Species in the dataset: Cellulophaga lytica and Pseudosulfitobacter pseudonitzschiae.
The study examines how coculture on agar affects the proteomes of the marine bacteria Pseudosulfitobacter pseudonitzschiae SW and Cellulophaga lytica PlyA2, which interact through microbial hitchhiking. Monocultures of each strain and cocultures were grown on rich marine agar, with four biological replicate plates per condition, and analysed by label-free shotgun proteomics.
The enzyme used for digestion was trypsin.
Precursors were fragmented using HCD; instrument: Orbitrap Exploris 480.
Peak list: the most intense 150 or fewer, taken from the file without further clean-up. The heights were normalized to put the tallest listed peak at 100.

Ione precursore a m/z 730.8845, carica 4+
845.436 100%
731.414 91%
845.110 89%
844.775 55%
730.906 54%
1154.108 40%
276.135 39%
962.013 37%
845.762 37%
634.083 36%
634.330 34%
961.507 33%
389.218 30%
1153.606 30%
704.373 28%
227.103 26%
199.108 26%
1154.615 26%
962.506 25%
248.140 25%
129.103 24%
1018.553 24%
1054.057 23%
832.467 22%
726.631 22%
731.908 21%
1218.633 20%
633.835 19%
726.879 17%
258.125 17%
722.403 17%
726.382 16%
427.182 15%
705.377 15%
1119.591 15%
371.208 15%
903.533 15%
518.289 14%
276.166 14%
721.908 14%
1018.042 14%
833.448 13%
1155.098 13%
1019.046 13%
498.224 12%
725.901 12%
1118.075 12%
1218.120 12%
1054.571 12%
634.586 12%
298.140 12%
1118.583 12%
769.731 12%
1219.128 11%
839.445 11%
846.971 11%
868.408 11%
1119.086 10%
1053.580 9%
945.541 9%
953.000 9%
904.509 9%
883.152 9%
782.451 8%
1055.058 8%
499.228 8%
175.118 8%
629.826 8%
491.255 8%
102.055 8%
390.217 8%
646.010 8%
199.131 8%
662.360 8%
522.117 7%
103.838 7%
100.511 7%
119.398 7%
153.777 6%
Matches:
* QFIPQ[Deamidated]AEAINDEIKTEFIKWLETR - 0.80
* QFIPQAEAINDEIKTEFIKWLETR at M+1 - 0.10
A deamidated peptide is hard to tell from a heavier isotope of the unmodified one.
Protein match: Glutamyl-tRNA reductase (hemA, F0R9N9)
Protein positions: 315-338
Taxon: Cellulophaga lytica
Precursor neutral mass: 2919.509 Da
Annotated peaks (top candidate):
- imm(E), 102.055
- y1, 175.118
- int(PQ[Deamidated]-CO), 199.108
- int(PQ[Deamidated]), 227.103
- a2, 248.140
- b2-H2O, 258.125
- b2, 276.135
- y2, 276.166
- int(PQ[Deamidated]A), 298.140
- b3-H2O, 371.208
- b3, 389.218
- int(PQ[Deamidated]AE), 427.182
- y4, 518.289
- y5, 704.373
- y5 M+1, 705.377
- y11++, 725.901
- p-H2O++++, 726.382
- p-NH3++++, 726.631
- p-NH3++++ M+1, 726.879
- y12++, 782.451
- y6, 832.467
- b21+++, 839.445
- y21+++, 844.775
- y21+++ M+1, 845.110
- y13++, 846.971
- b8-H2O, 868.408
- y7, 945.541
- y15-NH3++, 953.000
- y15++, 961.507
- y15++ M+1, 962.013
- y16++, 1018.042
- y17++, 1053.580
- y18++, 1118.075
- y18++ M+1, 1118.583
- y18++ M+2, 1119.086
- y18++ M+3, 1119.591
- y19++, 1153.606
- y19++ M+1, 1154.108
- y19++ M+2, 1154.615
- y20++, 1218.120